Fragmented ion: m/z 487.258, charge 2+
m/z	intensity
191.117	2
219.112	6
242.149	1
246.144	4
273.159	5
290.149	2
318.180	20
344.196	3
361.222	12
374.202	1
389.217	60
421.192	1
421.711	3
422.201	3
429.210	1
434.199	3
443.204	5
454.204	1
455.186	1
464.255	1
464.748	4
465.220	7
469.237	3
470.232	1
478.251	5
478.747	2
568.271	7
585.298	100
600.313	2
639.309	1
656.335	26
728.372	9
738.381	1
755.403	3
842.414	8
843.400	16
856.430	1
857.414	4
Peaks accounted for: 191.117 [a2], 219.112 [b2], 242.149 [int. AVA], 246.144 [y2], 318.180 [b3], 361.222 [a4], 374.202 [y3], 389.217 [b4], 454.204 [int. PNQN], 470.232 [y4-H2O], 478.251 [parent-H2O²⁺], 478.747 [parent-NH3²⁺], 568.271 [y5-NH3], 585.298 [y5], 600.313 [b6], 639.309 [y6-NH3], 656.335 [y6], 728.372 [b7], 738.381 [y7-NH3], 755.403 [y7], 842.414 [b8]
Suggested sequence: FAVAPNQNL
Certainty: 99%
Other candidates: none in contention
Elemental formula: C44H68N12O13 | Organism: Homo sapiens | Precursor neutral mass: 972.501 Da | Residues whose order the peaks leave open: F1-A2, P5-N6

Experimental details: Sample: Homo sapiens. The experiment did not involve protease digestion of the sample. Tandem mass spectra were obtained on LTQ Orbitrap by means of CID fragmentation.